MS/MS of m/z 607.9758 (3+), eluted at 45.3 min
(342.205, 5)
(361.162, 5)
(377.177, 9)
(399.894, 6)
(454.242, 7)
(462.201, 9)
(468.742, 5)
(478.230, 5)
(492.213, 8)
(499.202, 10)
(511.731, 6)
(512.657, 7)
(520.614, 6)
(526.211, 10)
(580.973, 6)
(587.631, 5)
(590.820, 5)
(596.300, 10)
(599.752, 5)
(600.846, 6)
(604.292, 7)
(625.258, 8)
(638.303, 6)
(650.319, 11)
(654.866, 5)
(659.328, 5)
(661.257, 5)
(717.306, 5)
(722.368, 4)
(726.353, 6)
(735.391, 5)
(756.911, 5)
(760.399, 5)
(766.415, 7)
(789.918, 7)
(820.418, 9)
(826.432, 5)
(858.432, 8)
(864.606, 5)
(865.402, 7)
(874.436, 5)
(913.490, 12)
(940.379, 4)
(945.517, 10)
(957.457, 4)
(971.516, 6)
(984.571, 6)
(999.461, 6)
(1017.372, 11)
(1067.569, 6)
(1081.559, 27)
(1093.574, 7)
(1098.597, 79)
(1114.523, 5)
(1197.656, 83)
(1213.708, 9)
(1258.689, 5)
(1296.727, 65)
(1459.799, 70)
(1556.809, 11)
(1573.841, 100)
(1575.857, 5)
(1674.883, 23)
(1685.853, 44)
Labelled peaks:
- y6, 604.292
- y7 +R, 760.399
- y11, 1098.597
- y12 +V, 1197.656
- y13 +V, 1296.727
- y14 +Y, 1459.799
- y15 +N, 1573.841
- y16 +T, 1674.883
- b5, 625.258
- y9-NH3, 913.490
- y11-NH3, 1081.559
- y12-NH3++, 590.820
- y15-NH3, 1556.809
- internal-NYV, 377.177
- internal-TNYV, 478.230
Candidate: M[Oxidation]TNYVVPAGIRVGDASR (90%)
Chemical formula: C77H128N24O25S; Calculated mass: 1820.9203 Da; Intensity explained: 59%

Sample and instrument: The protease used was trypsin. Which instrument? timsTOF Pro.